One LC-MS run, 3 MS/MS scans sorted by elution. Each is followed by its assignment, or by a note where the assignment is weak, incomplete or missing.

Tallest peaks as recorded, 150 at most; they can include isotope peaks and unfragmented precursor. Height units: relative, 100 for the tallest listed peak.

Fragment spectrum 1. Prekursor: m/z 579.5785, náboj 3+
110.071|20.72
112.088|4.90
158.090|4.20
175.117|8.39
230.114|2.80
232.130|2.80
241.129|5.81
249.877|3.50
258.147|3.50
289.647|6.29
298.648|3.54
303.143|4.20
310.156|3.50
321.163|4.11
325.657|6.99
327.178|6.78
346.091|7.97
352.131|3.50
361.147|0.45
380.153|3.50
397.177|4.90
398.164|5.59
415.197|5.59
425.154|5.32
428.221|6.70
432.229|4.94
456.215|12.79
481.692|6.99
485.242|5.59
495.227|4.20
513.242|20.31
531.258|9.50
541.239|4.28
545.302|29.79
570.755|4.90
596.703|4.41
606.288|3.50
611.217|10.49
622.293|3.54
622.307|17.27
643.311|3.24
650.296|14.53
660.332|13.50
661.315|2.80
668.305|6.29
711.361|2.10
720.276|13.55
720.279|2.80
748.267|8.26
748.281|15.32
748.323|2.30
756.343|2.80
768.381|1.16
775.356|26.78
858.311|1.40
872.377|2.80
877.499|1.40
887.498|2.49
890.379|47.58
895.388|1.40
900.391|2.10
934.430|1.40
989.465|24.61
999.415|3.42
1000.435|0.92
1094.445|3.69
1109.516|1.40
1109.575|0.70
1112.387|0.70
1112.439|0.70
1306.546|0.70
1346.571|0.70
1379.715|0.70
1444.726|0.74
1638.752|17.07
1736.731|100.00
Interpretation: TRS(+79.97)EGHVDDDIQER
Reliability: 0.95
Intensity explained: 52%
Residues whose order the peaks leave open: T1-S3, E4-G5, I11-E13
Fragment assignments: 890.379 y7; 545.302 y4; 775.356 y6; 989.465 y8; 110.071 imm. H; 513.242 b5-H3PO4; 748.281 b6; 650.296 b6-H3PO4; 660.332 y5; 456.215 b4-H3PO4; 611.217 b5; 175.117 y1; 325.657 b6-H3PO4 2+; 481.692 b8 2+; 327.178 b3-H3PO4; 668.305 b12-H3PO4 2+; 241.129 b2-NH3; 415.197 y3-NH3; 425.154 b3; 112.088 imm. R-NH3; 158.090 y1-NH3; 495.227 y8 2+; 1094.445 b10-H3PO4; 643.311 y5-NH3; 720.279 a6; 872.377 y7-H2O

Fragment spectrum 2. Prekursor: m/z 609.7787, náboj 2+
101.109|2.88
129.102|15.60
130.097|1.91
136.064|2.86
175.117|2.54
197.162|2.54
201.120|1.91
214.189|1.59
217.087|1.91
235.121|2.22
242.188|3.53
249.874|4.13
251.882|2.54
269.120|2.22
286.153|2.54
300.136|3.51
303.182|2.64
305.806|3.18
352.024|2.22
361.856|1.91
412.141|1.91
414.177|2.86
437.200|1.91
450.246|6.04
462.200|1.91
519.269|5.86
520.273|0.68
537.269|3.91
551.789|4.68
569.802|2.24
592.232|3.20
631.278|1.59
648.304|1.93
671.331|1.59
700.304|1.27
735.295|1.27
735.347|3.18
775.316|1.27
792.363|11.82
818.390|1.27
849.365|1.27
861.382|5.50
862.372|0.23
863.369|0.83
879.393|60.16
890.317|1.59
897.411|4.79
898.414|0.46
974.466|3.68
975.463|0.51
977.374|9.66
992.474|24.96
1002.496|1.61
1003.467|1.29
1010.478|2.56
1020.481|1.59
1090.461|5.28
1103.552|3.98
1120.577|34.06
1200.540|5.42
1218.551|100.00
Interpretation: KLSGSES(+79.97)FQR
Reliability: 0.85
Not ruled out: KLSGS(+79.97)ESFQR (0.10)
The site of the modification is ambiguous.
Intensity explained: 63%
Residues whose order the peaks leave open: S3-S7
Fragment assignments, taking the likeliest candidate: 1218.551 precursor; 879.393 y8-H3PO4; 992.474 y9-H3PO4; 792.363 y7-H3PO4; 977.374 y8; 450.246 y3; 519.269 y4-H3PO4; 1090.461 y9; 242.188 b2; 735.347 y6-H3PO4; 101.109 a1; 303.182 y2; 175.117 y1; 286.153 y2-NH3; 648.304 y5-H3PO4; 214.189 a2; 671.331 b7-H3PO4; 520.273 y4-H3PO4 iso1

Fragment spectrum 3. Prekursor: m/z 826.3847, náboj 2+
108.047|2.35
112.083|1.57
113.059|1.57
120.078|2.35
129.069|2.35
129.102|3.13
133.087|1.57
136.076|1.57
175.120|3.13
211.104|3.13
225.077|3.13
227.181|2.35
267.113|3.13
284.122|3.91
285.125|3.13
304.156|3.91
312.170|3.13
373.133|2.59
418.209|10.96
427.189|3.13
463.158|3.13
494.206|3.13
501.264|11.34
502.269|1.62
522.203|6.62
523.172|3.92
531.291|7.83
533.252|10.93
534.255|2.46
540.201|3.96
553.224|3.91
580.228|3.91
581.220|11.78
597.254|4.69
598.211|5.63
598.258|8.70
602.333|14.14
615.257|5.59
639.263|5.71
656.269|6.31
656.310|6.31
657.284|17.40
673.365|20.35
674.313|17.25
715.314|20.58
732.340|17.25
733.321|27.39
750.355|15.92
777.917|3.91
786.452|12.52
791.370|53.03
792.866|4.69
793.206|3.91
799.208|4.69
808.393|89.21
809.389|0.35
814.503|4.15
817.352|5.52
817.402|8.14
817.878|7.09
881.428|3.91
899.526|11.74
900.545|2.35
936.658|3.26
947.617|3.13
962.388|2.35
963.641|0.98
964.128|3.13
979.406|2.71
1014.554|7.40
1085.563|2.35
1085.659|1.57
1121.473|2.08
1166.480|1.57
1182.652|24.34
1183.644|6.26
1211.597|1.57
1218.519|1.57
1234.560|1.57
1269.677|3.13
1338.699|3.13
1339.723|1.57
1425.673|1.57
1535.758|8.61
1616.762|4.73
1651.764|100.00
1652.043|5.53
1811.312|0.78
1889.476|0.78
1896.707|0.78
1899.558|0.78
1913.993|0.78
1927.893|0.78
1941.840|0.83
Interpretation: QSS(+79.97)SPADLLAAINER
Reliability: 0.60
Not ruled out: QS(+79.97)SSPADLLAAINER (0.20); QSSS(+79.97)PADLLAAINER (0.20)
The site of the modification is ambiguous.
Fragment assignments, taking the likeliest candidate: 1651.764 precursor; 1182.652 y11; 673.365 y6; 602.333 y5; 786.452 y7; 899.526 y8; 418.209 y3; 531.291 y4; 1014.554 y9; 817.878 precursor-NH3 2+; 304.156 y2; 881.428 b9-H3PO4; 1338.699 y13-H3PO4; 175.120 y1; 1269.677 y12; 979.406 b9; 962.388 b9-NH3; 1121.473 b11; 1234.560 b12

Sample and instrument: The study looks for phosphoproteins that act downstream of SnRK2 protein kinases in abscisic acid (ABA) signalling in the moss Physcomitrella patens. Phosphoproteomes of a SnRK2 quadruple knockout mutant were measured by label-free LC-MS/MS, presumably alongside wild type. Conditions of this sample: organism: Physcomitrella patens. Enzymatic digestion was performed using trypsin. Instrument = TripleTOF 5600.